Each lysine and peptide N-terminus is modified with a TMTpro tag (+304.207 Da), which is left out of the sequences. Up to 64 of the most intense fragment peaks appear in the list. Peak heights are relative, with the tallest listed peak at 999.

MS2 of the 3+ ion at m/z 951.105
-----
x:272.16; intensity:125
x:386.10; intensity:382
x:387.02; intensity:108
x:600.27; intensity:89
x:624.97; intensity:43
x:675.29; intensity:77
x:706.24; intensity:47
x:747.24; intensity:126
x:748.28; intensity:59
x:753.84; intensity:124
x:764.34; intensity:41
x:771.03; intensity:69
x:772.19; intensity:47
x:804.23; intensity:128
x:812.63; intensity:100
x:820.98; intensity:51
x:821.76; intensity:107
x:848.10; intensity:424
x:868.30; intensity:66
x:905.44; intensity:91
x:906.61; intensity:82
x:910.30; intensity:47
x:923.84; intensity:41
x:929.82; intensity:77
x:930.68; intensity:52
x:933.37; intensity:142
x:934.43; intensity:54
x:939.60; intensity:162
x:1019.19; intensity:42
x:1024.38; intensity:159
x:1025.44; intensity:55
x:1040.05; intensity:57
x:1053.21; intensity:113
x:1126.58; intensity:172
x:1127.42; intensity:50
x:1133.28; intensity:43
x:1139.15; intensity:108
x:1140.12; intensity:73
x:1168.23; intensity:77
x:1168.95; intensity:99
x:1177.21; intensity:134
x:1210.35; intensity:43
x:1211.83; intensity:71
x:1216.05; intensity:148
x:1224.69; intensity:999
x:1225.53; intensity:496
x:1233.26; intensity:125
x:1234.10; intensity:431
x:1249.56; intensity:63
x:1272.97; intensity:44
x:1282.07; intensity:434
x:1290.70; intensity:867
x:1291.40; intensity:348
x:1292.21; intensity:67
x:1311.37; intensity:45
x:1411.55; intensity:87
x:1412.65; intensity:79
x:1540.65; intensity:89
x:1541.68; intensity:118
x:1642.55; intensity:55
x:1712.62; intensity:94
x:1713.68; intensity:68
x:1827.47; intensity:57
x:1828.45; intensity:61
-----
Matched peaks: 272.16 y(2); 386.10 y(3); 600.27 y(5); 747.24 y(6); 910.30 y(7); 1024.38 y(9); 1139.15 y(10); 1210.35 y(11); 1311.37 y(12); 675.29 b(3); 804.23 b(4); 905.44 b(5); 1133.28 b(7); 1411.55 b(9); 1540.65 b(10); 821.76 b(11)++; 1712.62 b(12); 1053.21 b(16)++; 1126.58 b(17)++; 1177.21 b(18)++; 1233.26 b(19)++; 1290.70 b(20)++; 848.10 b(12)-H2O++; 1224.69 b(19)-H2O++; 387.02 y(3) isotope; 748.28 y(6) isotope; 1025.44 y(9) isotope; 1140.12 y(10) isotope; 1412.65 b(9) isotope; 1713.68 b(12) isotope
Best match: QLEETNNDYETADGGYM[Oxidation]TLNPR
Posterior probability: 99%
Competing matches: n/a
Modified residues: oxidation on M17
Chemical formula: C113[13C]7H184N30[15N]2O46S
Matched intensity: 57%
Cleavages seen: 15 of 21
Species: Homo sapiens
Observed mass: 2850.293 Da

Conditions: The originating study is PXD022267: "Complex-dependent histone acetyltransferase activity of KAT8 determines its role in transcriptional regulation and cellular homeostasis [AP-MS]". The sample under study is from Homo sapiens. Sample details: strain: THP-1; material: cells, anti-FLAG immunoprecipitate; treatment: anti-FLAG pull-down; mixed bait: parental, FLAG-KANSL2, FLAG-KANSL3, FLAG-KAT8. The peptides come from proteins digested with trypsin. Data were collected with CID fragmentation on Orbitrap Fusion Lumos. Fragment m/z values are accurate only to about 0.5.